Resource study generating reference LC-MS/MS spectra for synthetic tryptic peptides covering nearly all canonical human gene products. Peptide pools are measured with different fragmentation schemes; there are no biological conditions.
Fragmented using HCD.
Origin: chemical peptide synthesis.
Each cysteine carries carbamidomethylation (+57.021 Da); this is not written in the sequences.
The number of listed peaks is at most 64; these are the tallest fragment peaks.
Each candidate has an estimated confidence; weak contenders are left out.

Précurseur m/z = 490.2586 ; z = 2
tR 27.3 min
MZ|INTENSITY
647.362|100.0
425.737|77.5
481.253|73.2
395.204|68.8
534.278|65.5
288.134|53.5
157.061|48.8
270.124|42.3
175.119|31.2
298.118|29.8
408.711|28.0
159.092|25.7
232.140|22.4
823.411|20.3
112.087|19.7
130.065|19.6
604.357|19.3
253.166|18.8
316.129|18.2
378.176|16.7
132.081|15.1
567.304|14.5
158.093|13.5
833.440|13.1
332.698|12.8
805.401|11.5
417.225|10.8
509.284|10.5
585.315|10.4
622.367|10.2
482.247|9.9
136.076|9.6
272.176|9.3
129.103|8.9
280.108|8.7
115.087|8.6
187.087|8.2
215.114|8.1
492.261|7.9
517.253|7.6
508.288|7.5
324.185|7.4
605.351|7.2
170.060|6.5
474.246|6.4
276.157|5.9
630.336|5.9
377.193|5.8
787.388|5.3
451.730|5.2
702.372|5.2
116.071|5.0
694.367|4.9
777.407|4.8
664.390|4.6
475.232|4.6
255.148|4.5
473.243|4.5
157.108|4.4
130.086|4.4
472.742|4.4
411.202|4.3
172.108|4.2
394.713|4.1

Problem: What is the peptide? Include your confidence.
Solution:
* EWLRYGR: confident

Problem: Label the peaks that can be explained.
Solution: 112.087 immonium R-NH3, 136.076 immonium Y, 157.108 y1-H2O, 158.093 y1-NH3, 159.092 immonium W, 175.119 y1, 215.114 y2-NH3, 232.140 y2, 276.157 y4^2+, 288.134 a2, 298.118 b2-H2O, 316.129 b2, 324.185 y5-NH3^2+, 332.698 y5^2+, 377.193 y3-H2O, 378.176 y3-NH3, 395.204 y3, 411.202 b3-H2O, 417.225 y6-NH3^2+, 425.737 y6^2+, 481.253 precursor-H2O^2+, 534.278 y4-NH3, 567.304 b4-H2O, 585.315 b4, 647.362 y5-NH3, 664.390 y5, 777.407 a6, 787.388 b6-H2O, 805.401 b6, 833.440 y6-NH3

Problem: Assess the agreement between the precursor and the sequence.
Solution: Since the calculated m/z is 490.2591, the error works out to -0.9 ppm.

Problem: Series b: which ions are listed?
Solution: b2, b4 and b6.

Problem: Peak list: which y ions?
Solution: y1, y2, y3, y4, y5 and y6.

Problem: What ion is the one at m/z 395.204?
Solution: m/z 395.204 is labelled y3, which refers to the last 3 residues (YGR), charge 1+.